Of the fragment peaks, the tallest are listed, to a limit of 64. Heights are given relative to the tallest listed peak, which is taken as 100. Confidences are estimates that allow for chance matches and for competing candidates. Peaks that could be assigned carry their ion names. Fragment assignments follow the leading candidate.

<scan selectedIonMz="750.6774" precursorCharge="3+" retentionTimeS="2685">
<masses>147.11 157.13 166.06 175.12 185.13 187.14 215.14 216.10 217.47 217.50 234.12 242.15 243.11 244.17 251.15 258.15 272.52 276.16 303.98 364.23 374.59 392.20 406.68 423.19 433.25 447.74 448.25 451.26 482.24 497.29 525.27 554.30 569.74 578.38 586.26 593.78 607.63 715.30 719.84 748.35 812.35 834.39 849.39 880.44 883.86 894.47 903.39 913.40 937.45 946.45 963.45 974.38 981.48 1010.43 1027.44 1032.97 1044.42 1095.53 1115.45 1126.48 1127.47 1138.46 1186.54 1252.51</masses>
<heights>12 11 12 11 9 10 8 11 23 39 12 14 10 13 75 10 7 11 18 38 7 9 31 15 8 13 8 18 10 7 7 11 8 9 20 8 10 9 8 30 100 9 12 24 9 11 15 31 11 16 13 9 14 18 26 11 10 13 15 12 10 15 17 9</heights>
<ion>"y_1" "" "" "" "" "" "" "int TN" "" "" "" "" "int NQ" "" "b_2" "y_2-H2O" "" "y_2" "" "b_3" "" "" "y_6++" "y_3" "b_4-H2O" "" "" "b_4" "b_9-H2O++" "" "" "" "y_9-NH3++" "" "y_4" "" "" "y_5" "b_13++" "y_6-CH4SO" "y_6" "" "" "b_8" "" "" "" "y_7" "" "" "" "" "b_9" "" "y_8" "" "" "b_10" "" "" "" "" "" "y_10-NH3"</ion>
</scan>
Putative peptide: LHISPSNMTNQNTPEYM(+15.99)EK (0.99)
Elemental formula: C94H148N26O34S2
Error: +0.5 ppm
Bond coverage: 14 of 18
Measured neutral mass: 2249.010 Da
Order not shown by the fragments: L1-H2, P5-M8

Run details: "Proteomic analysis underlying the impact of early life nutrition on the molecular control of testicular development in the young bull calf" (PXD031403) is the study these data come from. Origin (species): Bos taurus. Sample conditions: material: testes parenchyma. Protein digestion was performed with trypsin. MS2 spectra: HCD, acquired on Q Exactive.